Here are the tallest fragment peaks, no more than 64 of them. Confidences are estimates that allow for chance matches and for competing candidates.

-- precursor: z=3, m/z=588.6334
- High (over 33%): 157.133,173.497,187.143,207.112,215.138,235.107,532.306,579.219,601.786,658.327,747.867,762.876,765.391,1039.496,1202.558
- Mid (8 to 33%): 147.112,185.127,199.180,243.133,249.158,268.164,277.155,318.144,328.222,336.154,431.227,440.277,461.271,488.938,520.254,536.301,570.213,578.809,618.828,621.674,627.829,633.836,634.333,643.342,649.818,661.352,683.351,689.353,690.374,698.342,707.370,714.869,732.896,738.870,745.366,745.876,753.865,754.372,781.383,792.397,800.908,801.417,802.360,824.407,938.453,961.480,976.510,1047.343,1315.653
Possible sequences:
1. YATLIYTNYEAGKEK - firm
Elemental formula: C81H122N18O26
Error: +0.3 ppm
Bonds covered: 12 of 14
Peaks accounted for: 147.112 -> y_1, 187.143 -> int(TL-CO), 207.112 -> a_2, 215.138 -> int(TL), 235.107 -> b_2, 249.158 -> int(IY-CO), 277.155 -> int(IY), 318.144 -> b_3-H2O, 328.222 -> int(TLI), 336.154 -> b_3, 431.227 -> b_4-H2O, 461.271 -> y_4, 520.254 -> y_9^2, 532.306 -> y_5, 601.786 -> y_10^2, 643.342 -> y_6-H2O, 649.818 -> y_11-NH3^2, 658.327 -> y_11^2, 661.352 -> y_6, 707.370 -> b_6-H2O, 714.869 -> y_12^2, 765.391 -> y_13^2, 792.397 -> y_14-NH3^2, 800.908 -> y_14^2, 801.417 -> y_14^2 13C, 824.407 -> y_7, 938.453 -> y_8, 1039.496 -> y_9, 1202.558 -> y_10, 1315.653 -> y_11

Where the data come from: Material from Sus scrofa was analysed. Experimental condition: material: vocal fold; treatment: native (not decellularized). Digestion of the proteins employed trypsin. The data come from Orbitrap Fusion.